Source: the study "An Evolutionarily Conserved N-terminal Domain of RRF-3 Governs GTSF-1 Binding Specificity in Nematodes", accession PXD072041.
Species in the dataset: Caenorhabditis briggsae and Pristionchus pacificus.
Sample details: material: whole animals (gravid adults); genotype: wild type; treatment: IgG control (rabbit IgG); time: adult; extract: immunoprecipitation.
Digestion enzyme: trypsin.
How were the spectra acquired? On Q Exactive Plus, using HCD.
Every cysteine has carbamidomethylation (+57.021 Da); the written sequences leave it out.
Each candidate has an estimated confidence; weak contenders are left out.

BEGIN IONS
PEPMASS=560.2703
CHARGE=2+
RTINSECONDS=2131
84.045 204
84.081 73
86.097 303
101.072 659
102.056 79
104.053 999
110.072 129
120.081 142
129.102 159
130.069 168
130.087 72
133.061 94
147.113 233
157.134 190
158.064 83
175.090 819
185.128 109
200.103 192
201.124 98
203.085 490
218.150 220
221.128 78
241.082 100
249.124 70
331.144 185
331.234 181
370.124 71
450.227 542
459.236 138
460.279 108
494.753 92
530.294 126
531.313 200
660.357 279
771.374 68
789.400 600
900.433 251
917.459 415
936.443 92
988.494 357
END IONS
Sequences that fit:
  MAQEEAELAK: near certain, 99%
Modified residues: none | Formula: C46H78N12O18S | Calculated monoisotopic mass: 1118.5278 Da | Mass error: -1.5 ppm | Cleavages seen: 9 of 9 | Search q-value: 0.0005 | Organism: Pristionchus pacificus | Precursor neutral mass: 1118.526 Da
Interpreted peaks: {"E-H2O immonium": 84.05, "K-NH3 immonium": 84.08, "L/I immonium": 86.10, "Q immonium": 101.07, "E immonium": 102.06, "M immonium": 104.05, "y1-H2O+": 129.10, "y1-NH3+": 130.09, "y1+": 147.11, "int. LA-CO": 157.13, "a2+": 175.09, "int. LA": 185.13, "int. AQ": 200.10, "y2-NH3+": 201.12, "b2+": 203.09, "y2+": 218.15, "b3+": 331.14, "y3+": 331.23, "y8-H2O++": 450.23, "y8++": 459.24, "y4+": 460.28, "y9++": 494.75, "y5+": 531.31, "y6+": 660.36, "y7+": 789.40, "y8-NH3+": 900.43, "y8+": 917.46, "y9+": 988.49}